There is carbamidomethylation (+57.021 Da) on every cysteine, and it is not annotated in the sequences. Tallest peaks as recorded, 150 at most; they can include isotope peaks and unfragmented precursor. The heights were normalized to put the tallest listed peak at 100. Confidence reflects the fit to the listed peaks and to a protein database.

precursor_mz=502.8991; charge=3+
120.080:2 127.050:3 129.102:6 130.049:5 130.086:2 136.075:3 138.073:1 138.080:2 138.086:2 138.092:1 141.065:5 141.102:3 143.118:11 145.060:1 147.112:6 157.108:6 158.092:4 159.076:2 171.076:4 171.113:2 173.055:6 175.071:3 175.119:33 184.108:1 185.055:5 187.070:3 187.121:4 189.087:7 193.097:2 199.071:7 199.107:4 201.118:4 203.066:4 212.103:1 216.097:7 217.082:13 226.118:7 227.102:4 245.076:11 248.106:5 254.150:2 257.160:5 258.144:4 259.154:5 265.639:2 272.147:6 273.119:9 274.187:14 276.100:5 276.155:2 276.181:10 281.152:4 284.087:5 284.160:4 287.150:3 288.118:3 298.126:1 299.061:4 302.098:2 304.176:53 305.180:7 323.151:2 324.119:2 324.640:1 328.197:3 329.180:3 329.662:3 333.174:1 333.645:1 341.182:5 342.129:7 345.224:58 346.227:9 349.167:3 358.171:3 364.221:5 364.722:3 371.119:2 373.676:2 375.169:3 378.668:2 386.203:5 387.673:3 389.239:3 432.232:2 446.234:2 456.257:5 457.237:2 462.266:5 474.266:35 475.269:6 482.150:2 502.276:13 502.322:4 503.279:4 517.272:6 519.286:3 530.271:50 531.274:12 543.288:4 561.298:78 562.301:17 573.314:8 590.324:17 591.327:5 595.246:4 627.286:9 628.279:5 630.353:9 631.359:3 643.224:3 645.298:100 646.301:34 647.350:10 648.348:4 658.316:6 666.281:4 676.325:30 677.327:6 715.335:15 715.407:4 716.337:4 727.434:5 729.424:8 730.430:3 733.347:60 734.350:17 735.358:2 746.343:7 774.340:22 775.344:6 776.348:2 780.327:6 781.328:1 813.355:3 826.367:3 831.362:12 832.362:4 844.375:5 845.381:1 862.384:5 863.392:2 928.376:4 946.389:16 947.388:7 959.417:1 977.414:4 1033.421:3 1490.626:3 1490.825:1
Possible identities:
- RFPEDEGDSEAVR (very strong)
Measured neutral mass: 1505.675 Da
Labelled peaks: {"645.298": "b5", "561.298": "y5", "733.347": "y7", "345.224": "y3", "304.176": "b2", "530.271": "b4", "474.266": "y4", "646.301": "b5 isotope", "175.119": "y1", "676.325": "y6", "774.340": "b6", "562.301": "y5 isotope", "734.350": "y7 isotope", "946.389": "b8", "715.335": "y7-H2O", "274.187": "y2", "217.082": "SE internal", "502.276": "a4", "531.274": "b4 isotope", "831.362": "b7", "245.076": "ED internal", "143.118": "AV-CO internal", "276.181": "a2", "627.286": "b5-H2O", "346.227": "y3 isotope", "305.180": "b2 isotope", "199.071": "SE-H2O internal", "189.087": "SE-CO internal", "746.343": "a6", "342.129": "PED internal", "947.388": "b8 isotope", "775.344": "b6 isotope", "475.269": "y4 isotope", "658.316": "y6-H2O", "272.147": "y5-H2O^2+", "677.327": "y6 isotope", "173.055": "GD internal", "157.108": "y1-H2O", "456.257": "y4-H2O", "862.384": "y8", "844.375": "y8-H2O", "185.055": "DS-H2O internal", "257.160": "y2-NH3", "284.087": "DEG-H2O internal", "832.362": "b7 isotope", "158.092": "y1-NH3", "977.414": "y9", "543.288": "y5-H2O", "203.066": "DS internal", "928.376": "b8-H2O", "199.107": "PE-CO internal", "227.102": "PE internal", "716.337": "y7-H2O isotope", "503.279": "a4 isotope", "201.118": "b3^2+", "281.152": "y5^2+", "358.171": "y7-H2O^2+", "328.197": "y3-NH3", "175.071": "DS-CO internal", "813.355": "b7-H2O", "1033.421": "b9", "288.118": "SEA internal", "187.070": "EG internal", "287.150": "b2-NH3", "329.662": "y6-H2O^2+", "387.673": "b6^2+", "265.639": "b4^2+", "324.119": "PED-H2O internal", "302.098": "DEG internal", "120.080": "imm F", "323.151": "b5^2+", "776.348": "b6 2nd isotope", "159.076": "EG-CO internal", "378.668": "b6-H2O^2+", "171.113": "AV internal", "735.358": "y7 2nd isotope", "863.392": "y8 isotope", "457.237": "y4-NH3", "845.381": "y8-H2O isotope", "145.060": "GD-CO internal"}

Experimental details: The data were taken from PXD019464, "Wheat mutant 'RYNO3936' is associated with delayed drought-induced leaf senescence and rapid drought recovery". Taxonomy: Triticum aestivum. Wheat mutant RYNO3936 and its wild-type parent Tugela DN were subjected to water deficit stress and re-watering. Leaf proteomes were compared over time (day 0, 7, 14, 21) by iTRAQ LC-MS. Conditions of this sample: material: leaf. For digestion, trypsin was used. Instrument of acquisition: Orbitrap Fusion.